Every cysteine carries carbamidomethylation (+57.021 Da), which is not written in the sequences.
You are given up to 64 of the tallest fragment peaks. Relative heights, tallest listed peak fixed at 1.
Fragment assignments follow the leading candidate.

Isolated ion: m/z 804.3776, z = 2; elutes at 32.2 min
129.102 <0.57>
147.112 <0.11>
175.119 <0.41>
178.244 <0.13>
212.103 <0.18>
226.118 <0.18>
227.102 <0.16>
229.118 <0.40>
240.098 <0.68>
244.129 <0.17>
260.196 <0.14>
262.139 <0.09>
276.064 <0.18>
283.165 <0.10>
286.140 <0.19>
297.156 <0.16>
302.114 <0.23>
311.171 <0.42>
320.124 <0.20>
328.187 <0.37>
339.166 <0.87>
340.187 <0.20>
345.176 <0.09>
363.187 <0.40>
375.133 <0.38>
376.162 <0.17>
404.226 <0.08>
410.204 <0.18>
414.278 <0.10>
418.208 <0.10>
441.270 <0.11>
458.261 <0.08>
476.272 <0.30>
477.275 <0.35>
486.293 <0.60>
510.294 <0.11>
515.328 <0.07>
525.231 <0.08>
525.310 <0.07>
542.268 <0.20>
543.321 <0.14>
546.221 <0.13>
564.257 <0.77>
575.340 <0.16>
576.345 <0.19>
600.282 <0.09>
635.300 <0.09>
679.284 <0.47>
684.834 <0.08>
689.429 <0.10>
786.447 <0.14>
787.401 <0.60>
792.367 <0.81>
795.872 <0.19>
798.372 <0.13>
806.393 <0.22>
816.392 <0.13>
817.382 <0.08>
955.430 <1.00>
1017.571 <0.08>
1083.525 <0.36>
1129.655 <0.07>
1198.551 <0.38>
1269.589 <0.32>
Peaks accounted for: y(1) 175.12 | a(2) 212.10 | LD internal 229.12 | b(2) 240.10 | DK internal 244.13 | DC internal 276.06 | VAD internal 286.14 | a(3) 311.17 | b(3) 339.17 | y(3) 404.23 | b(4) 410.20 | b(5) 525.23 | y(8)²⁺ 542.27 | y(4) 564.26 | y(10)²⁺ 635.30 | y(5) 679.28 | y(11)²⁺ 684.83 | y(6) 792.37 | prec-NH3²⁺ 795.87 | b(7)-H2O 798.37 | b(7) 816.39 | y(7) 955.43 | y(8) 1083.53 | y(9) 1198.55 | y(10) 1269.59
Interpretation: (pyro)-EQVADKYLDCTQR
Estimated probability: 0.75
Also possible: something unlisted - 0.25
Precursor neutral mass: 1606.741 Da

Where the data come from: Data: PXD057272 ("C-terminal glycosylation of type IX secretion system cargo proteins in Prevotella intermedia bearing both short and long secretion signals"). The biological material was derived from Prevotella intermedia ATCC 25611 = DSM 20706. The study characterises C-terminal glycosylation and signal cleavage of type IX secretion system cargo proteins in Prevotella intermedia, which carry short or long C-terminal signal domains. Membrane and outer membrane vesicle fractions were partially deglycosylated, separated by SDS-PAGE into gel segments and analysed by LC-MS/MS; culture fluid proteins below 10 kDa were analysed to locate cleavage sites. Experimental condition: strain: ATCC 25611; medium: brain-heart infusion and tryptic soy broth with hemin, vitamin K and cysteine; time: 24 h growth. Digested with trypsin. Data were collected on Orbitrap Fusion Lumos.